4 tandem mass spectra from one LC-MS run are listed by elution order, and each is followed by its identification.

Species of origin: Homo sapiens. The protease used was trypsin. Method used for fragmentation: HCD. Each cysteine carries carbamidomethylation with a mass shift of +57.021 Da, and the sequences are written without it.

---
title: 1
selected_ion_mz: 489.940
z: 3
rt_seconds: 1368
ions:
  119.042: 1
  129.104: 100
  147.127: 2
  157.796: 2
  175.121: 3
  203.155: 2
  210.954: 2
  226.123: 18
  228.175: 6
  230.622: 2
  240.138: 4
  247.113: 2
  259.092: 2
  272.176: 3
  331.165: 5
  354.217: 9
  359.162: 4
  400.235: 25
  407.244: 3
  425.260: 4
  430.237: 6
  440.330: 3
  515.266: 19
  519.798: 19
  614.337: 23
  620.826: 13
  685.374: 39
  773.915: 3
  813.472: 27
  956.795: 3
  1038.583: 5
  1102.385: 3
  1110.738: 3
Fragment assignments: 175.12 is y1, 226.12 is internal PQ, 228.18 is b2, 272.18 is y2, 331.17 is internal KSD, 354.22 is internal PQK, 400.24 is y3, 407.24 is y7^2+, 425.26 is internal PQKA, 430.24 is b4, 515.27 is y4, 519.80 is y9^2+, 614.34 is y5, 620.83 is y11^2+, 685.37 is y6, 813.47 is y7, 1038.58 is y9
Call: VKSDPQKAVDQPR (0.99)
Modified residues: none; Monoisotopic mass: 1466.7841 Da; Protein: Methyl-CpG-binding domain protein 3 (MBD3, O95983); Precursor neutral mass: 1466.798 Da

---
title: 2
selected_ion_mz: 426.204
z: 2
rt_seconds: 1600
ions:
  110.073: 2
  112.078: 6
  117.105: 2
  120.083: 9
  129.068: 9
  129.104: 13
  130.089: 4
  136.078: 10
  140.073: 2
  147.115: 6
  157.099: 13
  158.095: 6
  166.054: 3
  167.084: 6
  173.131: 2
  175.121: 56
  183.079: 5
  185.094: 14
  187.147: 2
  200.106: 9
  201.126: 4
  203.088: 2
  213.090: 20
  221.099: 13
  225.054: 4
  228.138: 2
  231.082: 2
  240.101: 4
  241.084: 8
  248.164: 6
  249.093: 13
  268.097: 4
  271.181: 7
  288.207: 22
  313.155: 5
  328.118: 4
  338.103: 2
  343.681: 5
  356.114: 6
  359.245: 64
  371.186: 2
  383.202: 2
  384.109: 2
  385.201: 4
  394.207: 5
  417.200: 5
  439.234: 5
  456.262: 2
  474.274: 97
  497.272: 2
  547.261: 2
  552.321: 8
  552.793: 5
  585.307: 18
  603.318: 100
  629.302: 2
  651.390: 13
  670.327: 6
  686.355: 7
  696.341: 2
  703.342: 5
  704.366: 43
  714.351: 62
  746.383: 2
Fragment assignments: 158.10 is y1-NH3, 175.12 is y1, 185.09 is b2-CH4SO, 221.10 is a2, 231.08 is b2-H2O, 249.09 is b2, 271.18 is y2-NH3, 288.21 is y2, 343.68 is y6-H2O^2+, 359.25 is y3, 394.21 is prec-CH4SO^2+, 417.20 is prec-H2O^2+, 456.26 is y4-H2O, 474.27 is y4, 585.31 is y5-H2O, 603.32 is y5, 686.36 is y6-H2O, 704.37 is y6
Call: M(+15.99)TEDALR (0.99)
Modified residues: oxidation on M1; Monoisotopic mass: 850.3855 Da; Protein: Transcriptional repressor p66-beta (GATAD2B, Q8WXI9); Precursor neutral mass: 850.393 Da

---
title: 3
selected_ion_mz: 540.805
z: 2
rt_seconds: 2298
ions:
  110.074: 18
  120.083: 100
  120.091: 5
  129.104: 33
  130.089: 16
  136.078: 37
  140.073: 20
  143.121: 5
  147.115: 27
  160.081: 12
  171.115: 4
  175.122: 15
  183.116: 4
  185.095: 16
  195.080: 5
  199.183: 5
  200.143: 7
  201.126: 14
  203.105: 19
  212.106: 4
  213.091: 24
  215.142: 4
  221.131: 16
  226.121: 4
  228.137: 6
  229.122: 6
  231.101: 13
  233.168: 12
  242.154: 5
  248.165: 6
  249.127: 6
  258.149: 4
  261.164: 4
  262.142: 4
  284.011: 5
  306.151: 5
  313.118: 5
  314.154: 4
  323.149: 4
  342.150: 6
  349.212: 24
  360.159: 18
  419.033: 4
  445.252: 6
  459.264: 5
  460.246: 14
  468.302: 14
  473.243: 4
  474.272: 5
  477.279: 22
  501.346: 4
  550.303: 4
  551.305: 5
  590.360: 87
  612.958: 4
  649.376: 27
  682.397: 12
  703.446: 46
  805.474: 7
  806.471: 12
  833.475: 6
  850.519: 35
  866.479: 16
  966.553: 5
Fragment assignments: 120.08 is imm(F), 129.10 is y1-H2O, 130.09 is y1-NH3, 147.12 is y1, 203.11 is a2, 213.09 is b2-H2O, 221.13 is internal TF-CO, 231.10 is b2, 233.17 is internal FL-CO, 242.15 is internal LQ, 248.17 is y2, 249.13 is internal TF, 261.16 is internal FL, 349.21 is y3, 360.16 is b3-H2O, 459.26 is y4-H2O, 460.25 is y4-NH3, 473.24 is b4-H2O, 477.28 is y4, 590.36 is y5, 703.45 is y6, 850.52 is y7
Call: Q(+0.98)TFLLQTTK (0.99)
Modified residues: deamidation on Q1; Monoisotopic mass: 1079.5863 Da; Protein: Metastasis-associated protein MTA2 (MTA2, O94776); Precursor neutral mass: 1079.595 Da

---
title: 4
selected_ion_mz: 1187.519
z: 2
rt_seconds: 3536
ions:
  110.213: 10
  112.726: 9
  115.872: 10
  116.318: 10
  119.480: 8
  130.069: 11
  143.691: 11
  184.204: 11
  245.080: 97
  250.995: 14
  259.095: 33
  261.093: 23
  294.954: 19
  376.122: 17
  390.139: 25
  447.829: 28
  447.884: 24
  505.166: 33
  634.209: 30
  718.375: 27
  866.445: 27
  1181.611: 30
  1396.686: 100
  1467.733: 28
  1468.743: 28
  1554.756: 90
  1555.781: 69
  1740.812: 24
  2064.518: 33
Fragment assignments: 245.08 is b2, 259.10 is internal EE, 261.09 is internal EM, 376.12 is b3, 390.14 is internal EME, 505.17 is b4, 634.21 is b5, 718.38 is y6, 1396.69 is y12, 1467.73 is y13, 1468.74 is y13 isotope, 1554.76 is y14
Call: DEMEEWSASEAMLFEEALEK (0.90)
Modified residues: none; Monoisotopic mass: 2373.0028 Da; Protein: Metastasis-associated protein MTA2 (MTA2, O94776); Precursor neutral mass: 2373.023 Da